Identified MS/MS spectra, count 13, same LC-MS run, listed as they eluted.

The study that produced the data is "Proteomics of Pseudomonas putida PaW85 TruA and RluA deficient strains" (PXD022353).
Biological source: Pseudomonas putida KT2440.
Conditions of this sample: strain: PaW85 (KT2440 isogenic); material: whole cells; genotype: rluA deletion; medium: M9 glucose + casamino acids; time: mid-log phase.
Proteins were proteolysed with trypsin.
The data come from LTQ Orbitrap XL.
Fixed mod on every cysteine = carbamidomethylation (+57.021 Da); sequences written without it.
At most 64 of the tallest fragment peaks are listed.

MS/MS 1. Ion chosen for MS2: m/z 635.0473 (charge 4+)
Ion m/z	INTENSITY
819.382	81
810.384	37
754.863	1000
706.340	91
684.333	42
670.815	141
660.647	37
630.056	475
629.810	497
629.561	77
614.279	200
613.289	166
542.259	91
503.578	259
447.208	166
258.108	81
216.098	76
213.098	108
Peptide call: AAQEAAAASEEPALEAADEHKPHHG (confidence 0.90)
Elemental formula: C106H161N33O40; Calculated monoisotopic mass: 2536.1579 Da; Protein's organism: Pseudomonas putida; Measured neutral mass: 2536.160 Da
Assignments: {"213.10": "y2", "447.21": "y4", "614.28": "y11^2", "670.82": "y12^2", "706.34": "y13^2", "754.86": "y14^2", "503.58": "y14^3", "819.38": "y15^2", "542.26": "b6", "613.29": "b7", "684.33": "b8", "810.38": "y15-H2O^2", "258.11": "int(QE)"}

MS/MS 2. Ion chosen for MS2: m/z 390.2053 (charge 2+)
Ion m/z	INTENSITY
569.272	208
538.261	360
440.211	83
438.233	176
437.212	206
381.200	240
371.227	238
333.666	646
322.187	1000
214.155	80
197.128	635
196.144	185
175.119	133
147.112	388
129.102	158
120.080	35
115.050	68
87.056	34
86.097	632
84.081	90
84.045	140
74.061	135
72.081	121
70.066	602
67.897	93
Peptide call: AGITDFR (confidence 0.95)
Elemental formula: C34H54N10O11; Calculated monoisotopic mass: 778.3974 Da; Protein's organism: Pseudomonas putida; Measured neutral mass: 778.396 Da
Assignments: {"175.12": "y1", "322.19": "y2", "437.21": "y3", "538.26": "y4", "440.21": "b5-H2O", "214.16": "a3", "381.20": "prec-H2O^2", "74.06": "immonium T", "86.10": "immonium L/I", "120.08": "immonium F"}

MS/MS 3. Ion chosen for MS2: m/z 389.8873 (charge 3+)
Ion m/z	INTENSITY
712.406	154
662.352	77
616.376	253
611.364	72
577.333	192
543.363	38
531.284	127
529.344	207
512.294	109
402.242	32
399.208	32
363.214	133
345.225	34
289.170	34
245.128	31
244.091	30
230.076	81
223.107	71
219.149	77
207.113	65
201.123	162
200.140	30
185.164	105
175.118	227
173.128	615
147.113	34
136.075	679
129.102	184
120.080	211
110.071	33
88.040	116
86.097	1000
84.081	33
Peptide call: LDNLTVIHSR (confidence 0.99)
Elemental formula: C50H86N16O16; Calculated monoisotopic mass: 1166.6408 Da; Protein's organism: Pseudomonas putida; Measured neutral mass: 1166.640 Da
Assignments: {"175.12": "y1", "399.21": "y3", "512.29": "y4", "611.36": "y5", "712.41": "y6", "201.12": "a2", "86.10": "immonium L/I", "88.04": "immonium D", "110.07": "immonium H"}

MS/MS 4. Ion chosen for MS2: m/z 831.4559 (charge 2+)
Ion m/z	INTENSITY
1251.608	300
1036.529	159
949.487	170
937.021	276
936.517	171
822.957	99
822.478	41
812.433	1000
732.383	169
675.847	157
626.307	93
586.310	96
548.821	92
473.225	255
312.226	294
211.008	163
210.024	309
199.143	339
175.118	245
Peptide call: VVLVNTSHPGNIGGAAR (confidence 0.90)
Elemental formula: C71H120N24O22; Calculated monoisotopic mass: 1660.9009 Da; Protein's organism: Pseudomonas putida; Measured neutral mass: 1660.897 Da
Assignments: {"175.12": "y1", "812.43": "y9", "949.49": "y10", "1036.53": "y11", "1251.61": "y13", "626.31": "y13^2", "675.85": "y14^2", "732.38": "y15^2", "199.14": "b2", "312.23": "b3"}

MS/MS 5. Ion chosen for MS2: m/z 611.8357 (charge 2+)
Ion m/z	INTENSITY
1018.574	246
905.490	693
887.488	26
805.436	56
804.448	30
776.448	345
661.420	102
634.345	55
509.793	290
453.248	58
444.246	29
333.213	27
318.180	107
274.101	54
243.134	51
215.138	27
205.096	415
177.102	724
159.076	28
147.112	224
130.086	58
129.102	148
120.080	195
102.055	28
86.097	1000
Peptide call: GFIEDSKLSVK (confidence 0.99)
Elemental formula: C55H91N13O18; Calculated monoisotopic mass: 1221.6605 Da; Protein's organism: Pseudomonas putida; Measured neutral mass: 1221.657 Da
Assignments: {"147.11": "y1", "333.21": "y3", "661.42": "y6", "776.45": "y7", "905.49": "y8", "453.25": "y8^2", "1018.57": "y9", "509.79": "y9^2", "205.10": "b2", "318.18": "b3", "129.10": "y1-H2O", "130.09": "y1-NH3", "444.25": "y8-H2O^2", "177.10": "a2", "215.14": "int(IE-CO)", "243.13": "int(IE)", "86.10": "immonium L/I", "102.06": "immonium E", "120.08": "immonium F"}

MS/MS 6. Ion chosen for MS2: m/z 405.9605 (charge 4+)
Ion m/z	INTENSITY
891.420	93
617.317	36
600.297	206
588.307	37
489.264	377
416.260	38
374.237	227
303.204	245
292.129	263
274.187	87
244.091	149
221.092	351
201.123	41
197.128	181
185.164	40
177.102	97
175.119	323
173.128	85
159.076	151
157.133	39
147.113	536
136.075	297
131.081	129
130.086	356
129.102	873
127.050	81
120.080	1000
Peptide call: GTADEKFAALQDAGVK (confidence 0.90)
Elemental formula: C70H113N19O25; Calculated monoisotopic mass: 1619.8155 Da; Protein's organism: Pseudomonas putida; Measured neutral mass: 1619.813 Da
Assignments: {"147.11": "y1", "303.20": "y3", "374.24": "y4", "489.26": "y5", "617.32": "y6", "159.08": "b2", "891.42": "b9", "129.10": "y1-H2O", "130.09": "y1-NH3", "600.30": "y6-NH3", "131.08": "a2", "244.09": "int(QD)", "120.08": "immonium F"}

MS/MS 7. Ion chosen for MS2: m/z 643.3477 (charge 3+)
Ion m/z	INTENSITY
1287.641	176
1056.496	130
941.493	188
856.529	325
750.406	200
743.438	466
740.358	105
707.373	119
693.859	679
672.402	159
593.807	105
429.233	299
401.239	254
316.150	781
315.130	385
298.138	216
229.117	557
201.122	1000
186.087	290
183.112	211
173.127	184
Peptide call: LSDLIVTSSAHIETLNSK (confidence 0.90)
Elemental formula: C83H142N22O30; Calculated monoisotopic mass: 1927.0262 Da; Protein's organism: Pseudomonas putida; Measured neutral mass: 1927.021 Da
Assignments: {"941.49": "y8", "593.81": "y11^2", "1287.64": "y12", "693.86": "y13^2", "750.41": "y14^2", "201.12": "b2", "316.15": "b3", "429.23": "b4", "183.11": "b2-H2O", "298.14": "b3-H2O", "173.13": "a2", "401.24": "a4", "229.12": "int(DL)"}

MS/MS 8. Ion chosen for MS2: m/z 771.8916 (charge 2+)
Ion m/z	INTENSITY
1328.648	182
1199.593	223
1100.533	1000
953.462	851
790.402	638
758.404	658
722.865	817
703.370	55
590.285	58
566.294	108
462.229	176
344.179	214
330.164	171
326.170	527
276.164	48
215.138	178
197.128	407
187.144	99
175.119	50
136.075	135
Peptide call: ITEVFYSLQGETR (confidence 0.99)
Elemental formula: C69H107N17O23; Calculated monoisotopic mass: 1541.7726 Da; Protein's organism: Pseudomonas putida; Measured neutral mass: 1541.769 Da
Assignments: {"175.12": "y1", "276.16": "y2", "462.23": "y4", "590.29": "y5", "703.37": "y6", "790.40": "y7", "953.46": "y8", "1100.53": "y9", "1199.59": "y10", "1328.65": "y11", "215.14": "b2", "344.18": "b3", "197.13": "b2-H2O", "326.17": "b3-H2O", "187.14": "a2", "330.16": "int(TEV)", "136.08": "immonium Y"}

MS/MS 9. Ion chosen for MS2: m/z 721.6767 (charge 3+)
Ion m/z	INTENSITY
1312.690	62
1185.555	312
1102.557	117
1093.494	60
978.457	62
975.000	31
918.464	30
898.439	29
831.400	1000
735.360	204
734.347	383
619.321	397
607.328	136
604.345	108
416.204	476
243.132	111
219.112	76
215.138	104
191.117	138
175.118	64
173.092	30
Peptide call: IENIHQYTADFPDAEMIR (confidence 0.99)
Elemental formula: C95H143N25O31S; Calculated monoisotopic mass: 2162.0103 Da; Protein's organism: Pseudomonas putida; Measured neutral mass: 2162.008 Da
Assignments: {"175.12": "y1", "619.32": "y5", "734.35": "y6", "831.40": "y7", "416.20": "y7^2", "1093.49": "y9", "243.13": "b2", "898.44": "b7", "1185.56": "b10", "215.14": "a2", "173.09": "int(TA)"}

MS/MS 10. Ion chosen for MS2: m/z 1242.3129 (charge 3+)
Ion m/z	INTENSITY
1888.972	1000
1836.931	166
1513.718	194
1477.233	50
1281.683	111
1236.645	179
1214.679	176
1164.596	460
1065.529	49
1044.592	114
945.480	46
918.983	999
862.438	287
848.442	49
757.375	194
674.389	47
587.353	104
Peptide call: ITVNADHSLNVPDHPIIPYIEGDGIGVDVSPVMIK (confidence 0.90)
Elemental formula: C167H266N42O52S; Calculated monoisotopic mass: 3723.9182 Da; Protein's organism: Pseudomonas putida; Measured neutral mass: 3723.917 Da
Assignments: {"587.35": "y5", "674.39": "y6", "1214.68": "y12", "1888.97": "y18", "1065.53": "b10", "1164.60": "b11", "1513.72": "b14", "757.38": "b14^2", "862.44": "b16^2", "918.98": "b17^2", "1236.65": "prec-NH3^3"}

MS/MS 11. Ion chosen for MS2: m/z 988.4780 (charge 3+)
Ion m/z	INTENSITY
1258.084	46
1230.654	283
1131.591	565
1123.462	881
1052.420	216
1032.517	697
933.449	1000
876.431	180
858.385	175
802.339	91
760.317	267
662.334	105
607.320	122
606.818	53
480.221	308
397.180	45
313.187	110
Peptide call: HWYESWYAPNNATLVVVGDVTADEVK (confidence 0.90)
Elemental formula: C136H195N33O42; Calculated monoisotopic mass: 2962.4137 Da; Protein's organism: Pseudomonas putida; Measured neutral mass: 2962.412 Da
Assignments: {"662.33": "y6", "876.43": "y8", "933.45": "y9", "1032.52": "y10", "1131.59": "y11", "1230.65": "y12", "1052.42": "b7", "1123.46": "b8", "760.32": "b12^2", "607.32": "y12-NH3^2", "802.34": "b13-NH3^2", "858.39": "b14-H2O^2", "397.18": "int(APNN)"}

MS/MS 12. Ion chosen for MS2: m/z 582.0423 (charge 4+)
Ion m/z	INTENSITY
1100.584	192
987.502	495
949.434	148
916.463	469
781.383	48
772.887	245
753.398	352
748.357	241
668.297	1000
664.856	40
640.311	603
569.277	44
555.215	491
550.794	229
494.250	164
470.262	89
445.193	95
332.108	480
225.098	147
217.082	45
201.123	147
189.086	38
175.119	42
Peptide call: SHQSDLISEDILAYLAQHER (confidence 0.99)
Elemental formula: C100H157N29O35; Calculated monoisotopic mass: 2324.1397 Da; Protein's organism: Pseudomonas putida; Measured neutral mass: 2324.140 Da
Assignments: {"175.12": "y1", "569.28": "y4", "640.31": "y5", "753.40": "y6", "916.46": "y7", "987.50": "y8", "494.25": "y8^2", "1100.58": "y9", "550.79": "y9^2", "664.86": "y11^2", "772.89": "y13^2", "225.10": "b2", "555.22": "b5", "668.30": "b6", "781.38": "b7", "189.09": "int(SE-CO)", "201.12": "int(IS)", "217.08": "int(SE)", "332.11": "int(SED)", "445.19": "int(ISED)"}

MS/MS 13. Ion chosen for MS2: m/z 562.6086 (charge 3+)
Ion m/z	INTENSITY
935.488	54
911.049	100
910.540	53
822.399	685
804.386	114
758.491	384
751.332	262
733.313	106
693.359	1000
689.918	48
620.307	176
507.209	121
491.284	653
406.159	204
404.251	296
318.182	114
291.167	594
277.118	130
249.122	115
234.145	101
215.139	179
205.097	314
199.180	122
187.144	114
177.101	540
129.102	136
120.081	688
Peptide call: ITFEEMLEMASLGSK (confidence 0.99)
Elemental formula: C73H120N16O25S2; Calculated monoisotopic mass: 1684.8052 Da; Protein's organism: Pseudomonas putida; Measured neutral mass: 1684.804 Da
Assignments: {"234.15": "y2", "291.17": "y3", "404.25": "y4", "491.28": "y5", "693.36": "y7", "822.40": "y8", "935.49": "y9", "215.14": "b2", "751.33": "b6", "129.10": "y1-H2O", "804.39": "y8-H2O", "733.31": "b6-H2O", "187.14": "a2", "249.12": "int(TF)", "277.12": "int(FE)", "406.16": "int(FEE)", "507.21": "int(TFEE)", "120.08": "immonium F"}